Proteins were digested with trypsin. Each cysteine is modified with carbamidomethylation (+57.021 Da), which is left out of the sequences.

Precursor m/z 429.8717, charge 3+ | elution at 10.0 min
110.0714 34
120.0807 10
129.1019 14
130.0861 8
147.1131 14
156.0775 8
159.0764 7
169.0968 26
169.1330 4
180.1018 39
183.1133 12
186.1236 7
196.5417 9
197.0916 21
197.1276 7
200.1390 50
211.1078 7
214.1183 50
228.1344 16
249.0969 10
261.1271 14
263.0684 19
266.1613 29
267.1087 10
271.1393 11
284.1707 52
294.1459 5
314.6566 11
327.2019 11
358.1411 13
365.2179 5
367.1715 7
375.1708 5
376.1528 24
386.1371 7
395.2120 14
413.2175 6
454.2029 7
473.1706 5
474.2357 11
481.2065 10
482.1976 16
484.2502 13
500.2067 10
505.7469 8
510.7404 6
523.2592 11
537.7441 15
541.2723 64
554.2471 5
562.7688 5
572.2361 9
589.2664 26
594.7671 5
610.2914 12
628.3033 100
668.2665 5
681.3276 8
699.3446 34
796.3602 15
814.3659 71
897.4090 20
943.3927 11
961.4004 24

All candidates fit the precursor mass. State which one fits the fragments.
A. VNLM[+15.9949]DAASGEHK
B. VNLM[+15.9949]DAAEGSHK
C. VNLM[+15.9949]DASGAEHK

VNLM[+15.9949]DASGAEHK, candidate C. Number of matched b and y ions: 15 for A, 14 for B and 18 for C.

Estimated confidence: 0.99
Assigned peaks: 628.3033 (y6); 814.3659 (y8); 541.2723 (y5); 284.1707 (y2); 200.1390 (int NL-CO); 214.1183 (b2); 699.3446 (y7); 110.0714 (immonium H); 266.1613 (y2-H2O); 589.2664 (b5); 376.1528 (int LM[+15.9949]D); 961.4004 (y9); 197.0916 (b2-NH3); 897.4090 (y9-CH4SO); 263.0684 (int M[+15.9949]D); 228.1344 (int NL); 537.7441 (y10^2); 796.3602 (y8-H2O); 147.1131 (y1); 129.1019 (y1-H2O); 261.1271 (int LM[+15.9949]); 484.2502 (y4); 610.2914 (y6-H2O); 327.2019 (b3); 271.1393 (y5^2); 474.2357 (b4); 314.6566 (y6^2); 943.3927 (y9-H2O); 523.2592 (y5-H2O); 267.1087 (int EH); 481.2065 (y9^2); 249.0969 (int EH-H2O); 572.2361 (b5-NH3); 130.0861 (y1-NH3); 505.7469 (y10-CH4SO^2); 681.3276 (y7-H2O); 186.1236 (a2); 159.0764 (int AS); 413.2175 (y3); 594.7671 (y11^2); 375.1708 (int NLM[+15.9949]); 562.7688 (y11-CH4SO^2)